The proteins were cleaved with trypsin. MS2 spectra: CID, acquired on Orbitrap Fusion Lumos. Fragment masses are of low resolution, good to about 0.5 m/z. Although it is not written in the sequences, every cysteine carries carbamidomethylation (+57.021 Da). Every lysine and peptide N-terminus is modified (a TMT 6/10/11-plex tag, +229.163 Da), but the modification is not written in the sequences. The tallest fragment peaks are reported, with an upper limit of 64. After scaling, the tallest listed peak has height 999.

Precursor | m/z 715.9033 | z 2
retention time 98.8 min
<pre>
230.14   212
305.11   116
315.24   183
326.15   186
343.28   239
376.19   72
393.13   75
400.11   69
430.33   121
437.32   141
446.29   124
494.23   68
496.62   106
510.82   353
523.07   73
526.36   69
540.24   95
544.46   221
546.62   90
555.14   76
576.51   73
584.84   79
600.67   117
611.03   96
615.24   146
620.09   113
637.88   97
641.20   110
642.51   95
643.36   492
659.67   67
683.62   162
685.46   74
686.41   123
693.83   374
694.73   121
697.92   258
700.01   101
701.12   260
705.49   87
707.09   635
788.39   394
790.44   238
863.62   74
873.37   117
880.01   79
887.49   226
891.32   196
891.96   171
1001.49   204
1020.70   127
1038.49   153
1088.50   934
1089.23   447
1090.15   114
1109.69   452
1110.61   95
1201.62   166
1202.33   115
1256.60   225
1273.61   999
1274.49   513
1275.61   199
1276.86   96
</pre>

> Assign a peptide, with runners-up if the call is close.
#1 ISNVFTFAFR, 99%

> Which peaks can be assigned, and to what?
y2-NH3 305.11 | a1 315.24 | b1 343.28 | y3-NH3 376.19 | y3 393.13 | b2 430.33 | b3-H2O 526.36 | y4 540.24 | b3 544.46 | y5 641.20 | b4 643.36 | prec-H2O^2 707.09 | y6 788.39 | b5 790.44 | a6 863.62 | y7 887.49 | y8 1001.49 | b7 1038.49 | y9 1088.50 | b8 1109.69 | b8+i 1110.61 | b9 1256.60

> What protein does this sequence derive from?
Lactoperoxidase (LPO, P22079), residues 456 to 465.

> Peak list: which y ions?
y3, y4, y5, y6, y7, y8 and y9.

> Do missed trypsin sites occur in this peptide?
The peptide contains none.